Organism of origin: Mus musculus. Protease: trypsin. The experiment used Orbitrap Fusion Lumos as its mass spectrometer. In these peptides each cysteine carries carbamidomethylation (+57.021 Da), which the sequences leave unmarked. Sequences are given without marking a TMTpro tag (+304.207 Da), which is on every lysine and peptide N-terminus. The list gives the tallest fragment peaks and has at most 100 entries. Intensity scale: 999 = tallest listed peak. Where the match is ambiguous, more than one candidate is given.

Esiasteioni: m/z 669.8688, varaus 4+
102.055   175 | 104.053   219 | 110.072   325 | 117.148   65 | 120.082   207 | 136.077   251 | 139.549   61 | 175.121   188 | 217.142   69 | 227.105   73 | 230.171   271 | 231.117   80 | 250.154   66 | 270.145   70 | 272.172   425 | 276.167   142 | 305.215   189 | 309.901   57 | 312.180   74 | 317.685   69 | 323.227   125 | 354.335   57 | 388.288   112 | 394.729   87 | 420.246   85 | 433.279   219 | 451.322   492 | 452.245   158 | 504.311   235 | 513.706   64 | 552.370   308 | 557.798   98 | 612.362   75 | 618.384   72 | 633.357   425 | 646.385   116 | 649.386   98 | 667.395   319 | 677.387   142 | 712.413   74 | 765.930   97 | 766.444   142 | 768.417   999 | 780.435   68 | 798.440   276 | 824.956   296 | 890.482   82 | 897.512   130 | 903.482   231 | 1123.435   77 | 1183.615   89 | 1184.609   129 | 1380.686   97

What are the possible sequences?
QAEPEKEDIMVMDTK
Estimated probability: 99%

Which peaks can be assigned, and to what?
y1 +K: 451.322
y2 +T: 552.370
y3 +D: 667.395
y4 +M: 798.440
y5 +V: 897.512
b1 +Q: 433.279
b2 +A: 504.311
b3 +E: 633.357
b6 2+ +PEK: 646.385
b8 2+ +ED: 768.417
b9 2+ +I: 824.956
b10 2+ +M: 890.482
y3-H2O: 649.386
y4-H2O: 780.435
internal-EP: 227.105
internal-MV: 231.117
internal-KED: 677.387
internal-PEKED: 903.482
E immonium: 102.055
M immonium: 104.053
intact tag: 305.215

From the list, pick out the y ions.
y1, y2, y3, y4 and y5.

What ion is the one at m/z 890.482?
It is b10 2+ at m/z 890.482: the first 10 residues (QAEPEKEDIM), charge 2+.